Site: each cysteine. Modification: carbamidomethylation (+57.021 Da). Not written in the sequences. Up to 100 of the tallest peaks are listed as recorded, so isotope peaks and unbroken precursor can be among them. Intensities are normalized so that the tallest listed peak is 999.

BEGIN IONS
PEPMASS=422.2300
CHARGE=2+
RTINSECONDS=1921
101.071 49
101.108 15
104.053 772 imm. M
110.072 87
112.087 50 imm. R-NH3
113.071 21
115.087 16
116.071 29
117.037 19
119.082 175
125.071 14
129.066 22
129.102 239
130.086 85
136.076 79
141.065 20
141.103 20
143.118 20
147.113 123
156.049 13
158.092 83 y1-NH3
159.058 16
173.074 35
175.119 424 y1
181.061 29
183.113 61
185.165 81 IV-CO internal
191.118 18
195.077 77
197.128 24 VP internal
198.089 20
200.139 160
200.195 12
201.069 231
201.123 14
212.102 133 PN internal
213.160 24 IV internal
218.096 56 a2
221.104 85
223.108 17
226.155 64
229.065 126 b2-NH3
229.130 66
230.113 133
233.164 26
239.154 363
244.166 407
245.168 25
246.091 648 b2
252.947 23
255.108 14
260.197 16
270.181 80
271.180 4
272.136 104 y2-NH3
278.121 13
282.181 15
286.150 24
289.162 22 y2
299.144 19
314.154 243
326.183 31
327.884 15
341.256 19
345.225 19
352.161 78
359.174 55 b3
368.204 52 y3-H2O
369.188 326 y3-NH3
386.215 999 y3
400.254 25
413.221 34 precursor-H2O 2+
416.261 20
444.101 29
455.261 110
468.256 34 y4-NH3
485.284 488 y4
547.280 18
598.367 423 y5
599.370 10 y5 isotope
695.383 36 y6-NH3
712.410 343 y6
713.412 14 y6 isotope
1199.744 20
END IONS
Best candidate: MNIVPNR, probability 99%
Theoretical neutral mass: 842.4433 Da | Mass error: +2.6 ppm | Matched intensity: 59% | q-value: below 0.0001 | Measured neutral mass: 842.445 Da | Residues the ladder does not order: none

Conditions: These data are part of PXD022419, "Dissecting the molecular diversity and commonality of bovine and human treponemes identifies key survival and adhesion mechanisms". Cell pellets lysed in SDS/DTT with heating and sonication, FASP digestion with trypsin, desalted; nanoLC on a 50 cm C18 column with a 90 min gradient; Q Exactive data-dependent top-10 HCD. Recorded for this sample: material: cell pellet. enzyme=trypsin. Data were collected on Q Exactive.